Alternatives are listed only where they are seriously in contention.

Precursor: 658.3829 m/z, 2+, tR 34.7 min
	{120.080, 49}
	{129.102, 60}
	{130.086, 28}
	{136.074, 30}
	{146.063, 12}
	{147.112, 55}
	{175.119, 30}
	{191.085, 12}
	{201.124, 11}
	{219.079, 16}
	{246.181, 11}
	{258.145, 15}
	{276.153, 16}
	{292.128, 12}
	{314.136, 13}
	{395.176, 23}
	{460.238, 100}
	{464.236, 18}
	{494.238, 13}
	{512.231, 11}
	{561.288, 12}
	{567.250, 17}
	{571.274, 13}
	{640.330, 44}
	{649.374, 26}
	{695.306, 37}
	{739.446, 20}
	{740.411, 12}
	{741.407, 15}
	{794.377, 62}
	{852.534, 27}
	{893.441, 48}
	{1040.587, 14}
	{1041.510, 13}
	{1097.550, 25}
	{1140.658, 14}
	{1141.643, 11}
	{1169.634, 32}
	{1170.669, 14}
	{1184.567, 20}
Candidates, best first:
- IRVEQLLSTEK 90%
Molecular formula: C57H102N16O19
Share of listed intensity explained: 29%
Bonds covered: 4 of 10
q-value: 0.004
Source protein: Conserved oligomeric Golgi complex subunit 6 (cogc-6, Q21270)
Position in protein: 328-338
Taxon: Caenorhabditis elegans
Order not fixed by the main ion series: I1-L6, S8-T9
Explained peaks:
129.102,y1-H2O
130.086,y1-NH3
147.112,y1
258.145,y2-H2O
276.153,y2
464.236,y4
649.374,parent-H2O++
739.446,b6
852.534,b7
1169.634,b10

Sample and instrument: Species of origin: Caenorhabditis elegans. Recorded for this sample: material: embryos; treatment: heat stress (26 °C); extract: GFP-Trap immunoprecipitation. Proteins were cut into peptides with trypsin. Acquisition details: instrument Orbitrap Exploris 480, fragmentation HCD.